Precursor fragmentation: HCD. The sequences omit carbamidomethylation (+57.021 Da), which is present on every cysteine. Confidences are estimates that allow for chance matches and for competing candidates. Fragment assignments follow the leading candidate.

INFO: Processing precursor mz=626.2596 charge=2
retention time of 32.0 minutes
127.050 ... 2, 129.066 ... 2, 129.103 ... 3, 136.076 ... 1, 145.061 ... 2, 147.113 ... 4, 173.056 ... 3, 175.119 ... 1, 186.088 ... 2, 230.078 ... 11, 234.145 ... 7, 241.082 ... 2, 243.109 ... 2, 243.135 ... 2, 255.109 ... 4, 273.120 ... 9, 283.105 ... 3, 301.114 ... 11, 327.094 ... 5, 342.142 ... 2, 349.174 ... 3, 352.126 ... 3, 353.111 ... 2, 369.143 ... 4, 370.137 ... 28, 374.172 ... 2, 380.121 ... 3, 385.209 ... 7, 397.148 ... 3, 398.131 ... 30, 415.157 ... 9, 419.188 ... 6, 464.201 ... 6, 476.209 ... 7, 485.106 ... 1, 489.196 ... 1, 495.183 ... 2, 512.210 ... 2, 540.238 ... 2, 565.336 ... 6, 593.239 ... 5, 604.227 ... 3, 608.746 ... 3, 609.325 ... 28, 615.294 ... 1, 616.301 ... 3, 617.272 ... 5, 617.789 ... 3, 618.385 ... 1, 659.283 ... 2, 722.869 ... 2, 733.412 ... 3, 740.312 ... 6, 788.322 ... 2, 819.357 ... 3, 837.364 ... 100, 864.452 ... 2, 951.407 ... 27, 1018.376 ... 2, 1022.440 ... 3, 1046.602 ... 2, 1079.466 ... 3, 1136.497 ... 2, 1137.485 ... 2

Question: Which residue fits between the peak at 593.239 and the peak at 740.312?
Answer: The difference is 147.073, which corresponds to phenylalanine (F), residue mass 147.068.

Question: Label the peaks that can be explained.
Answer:
m/z 147.113: y1 +K
m/z 234.145: y2 +S
m/z 349.174: y3 +D
m/z 464.201: y4 +D
m/z 593.239: y5 +E
m/z 740.312: y6 +F
m/z 837.364: y7 +P
m/z 419.188: y7++
m/z 951.407: y8 +N
m/z 476.209: y8++
m/z 1022.440: y9 +A
m/z 1079.466: y10 +G
m/z 540.238: y10++
m/z 1136.497: y11 +G
m/z 173.056: b2 +N[Deamidated]G
m/z 230.078: b3 +G
m/z 301.114: b4 +A
m/z 415.157: b5 +N
m/z 512.210: b6 +P
m/z 659.283: b7 +F
m/z 788.322: b8 +E
m/z 1018.376: b10 +DD
m/z 129.103: y1-H2O
m/z 819.357: y7-H2O
m/z 283.105: b4-H2O
m/z 397.148: b5-H2O
m/z 398.131: b5-NH3
m/z 495.183: b6-NH3
m/z 145.061: a2
m/z 273.120: a4
m/z 129.066: int GA
m/z 186.088: int AN
m/z 243.109: int GAN
m/z 374.172: int PFE
m/z 489.196: int PFED
m/z 604.227: int PFEDD

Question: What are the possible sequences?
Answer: N[Deamidated]GGANPFEDDSK 0.99

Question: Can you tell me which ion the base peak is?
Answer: That peak, m/z 837.364, is y7: the last 7 residues (PFEDDSK), charge 1+.

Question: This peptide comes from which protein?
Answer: Protein kinase C and casein kinase substrate in neurons protein 1 (PACSIN1, Q9BY11), residues 375 to 386.

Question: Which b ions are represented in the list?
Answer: b2, b3, b4, b5, b6, b7, b8 and b10.

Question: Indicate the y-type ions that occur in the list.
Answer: y1, y2, y3, y4, y5, y6, y7, y8, y9, y10 and y11.